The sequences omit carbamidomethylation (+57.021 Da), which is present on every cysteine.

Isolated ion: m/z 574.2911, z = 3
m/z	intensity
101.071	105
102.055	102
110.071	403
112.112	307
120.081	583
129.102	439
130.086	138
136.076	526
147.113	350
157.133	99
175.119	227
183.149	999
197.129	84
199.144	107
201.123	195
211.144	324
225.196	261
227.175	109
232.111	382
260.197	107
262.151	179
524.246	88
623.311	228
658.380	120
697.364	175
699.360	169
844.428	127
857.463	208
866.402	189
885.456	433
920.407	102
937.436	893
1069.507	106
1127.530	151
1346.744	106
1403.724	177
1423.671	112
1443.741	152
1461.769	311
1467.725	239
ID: CVDNGKDVNLQFAIK
Estimated probability: 0.90
Modified residues: only the fixed ones; Formula: C74H121N21O24S; Explained intensity: 26%; Bonds covered: 4 of 14; Precursor neutral mass: 1719.851 Da; Order not fixed by the main ion series: C1-V2, N4-A13
Assignments: 120.081 [immonium F], 129.102 [y1-H2O], 232.111 [a2], 147.113 [y1], 1461.769 [y13], 1443.741 [y13-H2O], 130.086 [y1-NH3], 260.197 [y2], 1346.744 [y12], 101.071 [immonium Q]

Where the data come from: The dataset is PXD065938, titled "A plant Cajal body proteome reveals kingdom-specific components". This sample is of Nicotiana benthamiana origin. Conditions of this sample: material: leaf nuclear fractions and isolated Cajal bodies; extract: fluorescence-activated sorted nuclei and particles, crosslink reversed; method: label-free, Orbitrap Exploris 480, top20 HCD; pooled peak list. Proteolytic enzyme: trypsin. Multiply charged fragments may be listed at their singly charged m/z, since the data were charge-deconvoluted.